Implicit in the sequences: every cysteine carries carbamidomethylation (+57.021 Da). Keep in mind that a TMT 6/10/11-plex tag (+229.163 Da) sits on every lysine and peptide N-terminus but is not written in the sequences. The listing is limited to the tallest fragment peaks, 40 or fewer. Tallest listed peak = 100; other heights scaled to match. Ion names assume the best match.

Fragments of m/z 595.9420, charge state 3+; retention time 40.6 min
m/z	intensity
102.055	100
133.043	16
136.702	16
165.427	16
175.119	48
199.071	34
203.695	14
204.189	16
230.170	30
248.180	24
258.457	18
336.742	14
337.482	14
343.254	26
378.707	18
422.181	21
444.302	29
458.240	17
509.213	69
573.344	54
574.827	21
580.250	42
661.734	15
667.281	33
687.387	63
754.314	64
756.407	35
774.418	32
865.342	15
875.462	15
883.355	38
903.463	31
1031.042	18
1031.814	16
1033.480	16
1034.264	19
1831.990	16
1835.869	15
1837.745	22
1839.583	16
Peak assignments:
175.119: y1 +R
422.181: y3 +CS
509.213: y4 +S
580.250: y5 +A
667.281: y6 +S
754.314: y7 +S
883.355: y8 +E
343.254: b1 +L
444.302: b2 +T
573.344: b3 +E
687.387: b4 +N
774.418: b5 +S
903.463: b6 +E
865.342: y8-H2O
756.407: b5-H2O
875.462: a6
102.055: E immonium
133.043: C(cam) immonium
230.170: tag ion
Best hit: LTENSEESSASCSR, 0.99
Mass error: -0.4 ppm
Cleavages seen: 12 of 13
Source protein: CWF19-like protein 2 (Cwf19l2, Q8BG79)
Position in protein: 401-414
Taxon: Mus musculus
Order not shown by the fragments: C12-S13

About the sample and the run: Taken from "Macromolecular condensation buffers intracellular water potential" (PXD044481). Biological source: Mus musculus. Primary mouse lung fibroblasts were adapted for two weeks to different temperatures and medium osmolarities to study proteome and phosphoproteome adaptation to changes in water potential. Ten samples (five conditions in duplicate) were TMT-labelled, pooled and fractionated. Sample details: material: primary lung fibroblasts; tmt channels: control, hypoosmotic, hyperosmotic, low temperature, high temperature (duplicates) mixed in one run. Proteolysis was carried out with trypsin. The instrument in this experiment was Q Exactive; ions were fragmented by HCD.